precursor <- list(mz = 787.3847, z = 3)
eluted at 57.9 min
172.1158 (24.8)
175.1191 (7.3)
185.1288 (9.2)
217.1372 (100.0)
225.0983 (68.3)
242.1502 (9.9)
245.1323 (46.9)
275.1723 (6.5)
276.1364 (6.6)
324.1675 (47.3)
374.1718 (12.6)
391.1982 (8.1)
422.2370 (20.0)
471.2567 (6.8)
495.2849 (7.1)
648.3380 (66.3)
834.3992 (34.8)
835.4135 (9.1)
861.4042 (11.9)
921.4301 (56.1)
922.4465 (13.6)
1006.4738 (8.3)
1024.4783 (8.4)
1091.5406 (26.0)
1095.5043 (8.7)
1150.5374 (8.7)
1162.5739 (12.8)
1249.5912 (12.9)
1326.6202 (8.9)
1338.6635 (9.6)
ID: MLETETTKTYAGLSGEPEFQK - very high
PTMs: none; Calculated mass: 2359.1253 Da; Error: +2.9 ppm; Matched intensity: 60%; Backbone bonds with an ion: 10 of 20; Source protein: Aromatic-amino-acid aminotransferase (tyrB, P95468); Residues: 56-76; Order not fixed by the main ion series: M1-L2, T4-Y10, G15-E16, P17-E18, Q20-K21
Interpreted peaks:
mz,ion
217.1372,a2
242.1502,int AGL
245.1323,b2
275.1723,y2
276.1364,int FQ
374.1718,b3
422.2370,y3
648.3380,y5
834.3992,y7
921.4301,y8
1091.5406,y10
1162.5739,y11
1326.6202,b12

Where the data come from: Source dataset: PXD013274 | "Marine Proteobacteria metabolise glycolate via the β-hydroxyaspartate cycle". The sample was sourced from Paracoccus denitrificans PD1222. Mid-exponential cells in minimal medium with succinate or glycolate; SDS lysis with heat and sonication, TCEP reduction, iodoacetamide alkylation, SP3 cleanup, trypsin digestion, C18 desalting; LC-MS/MS on Q Exactive. Experimental condition: strain: PD1222; material: cells; time: mid-exponential phase; extract: SDS lysate, tryptic peptides (SP3). The enzyme used for digestion was trypsin. Instrument | Q Exactive.